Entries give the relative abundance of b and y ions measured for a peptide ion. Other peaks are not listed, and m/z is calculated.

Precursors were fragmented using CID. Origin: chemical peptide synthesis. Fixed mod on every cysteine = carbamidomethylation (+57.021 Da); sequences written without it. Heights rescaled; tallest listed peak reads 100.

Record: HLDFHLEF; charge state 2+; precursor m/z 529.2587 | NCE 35
<pre>
* 166.086  9 [y1]
* 251.150  8 [b2]
* 295.129  2 [y2]
* 325.656  10 [b5(2+)]
* 366.177  2 [b3]
* 382.198  14 [b6(2+)]
* 408.213  6 [y3]
* 446.719  100 [b7(2+)]
* 513.246  4 [b4]
* 545.272  1 [y4]
* 650.305  10 [b5]
* 692.340  2 [y5]
* 763.389  13 [b6]
* 807.367  7 [y6]
* 892.431  7 [b7]
* 920.451  2 [y7]
</pre>

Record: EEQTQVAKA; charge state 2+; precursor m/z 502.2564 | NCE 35
<pre>
* 218.150  52 [y2]
* 259.092  4 [b2]
* 289.187  24 [y3]
* 373.214  18 [y7(2+)]
* 387.151  4 [b3]
* 388.255  42 [y4]
* 437.735  8 [y8(2+)]
* 457.733  100 [b8(2+)]
* 488.199  10 [b4]
* 516.314  24 [y5]
* 616.257  4 [b5]
* 617.362  24 [y6]
* 715.326  8 [b6]
* 745.420  18 [y7]
* 786.363  20 [b7]
</pre>

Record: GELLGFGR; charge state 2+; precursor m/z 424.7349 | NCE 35
<pre>
* 187.071  13 [b2]
* 232.140  7 [y2]
* 300.155  30 [b3]
* 331.703  17 [y6(2+)]
* 379.209  13 [y3]
* 413.239  64 [b4]
* 436.230  100 [y4]
* 470.261  9 [b5]
* 549.314  38 [y5]
* 617.329  6 [b6]
* 662.398  24 [y6]
</pre>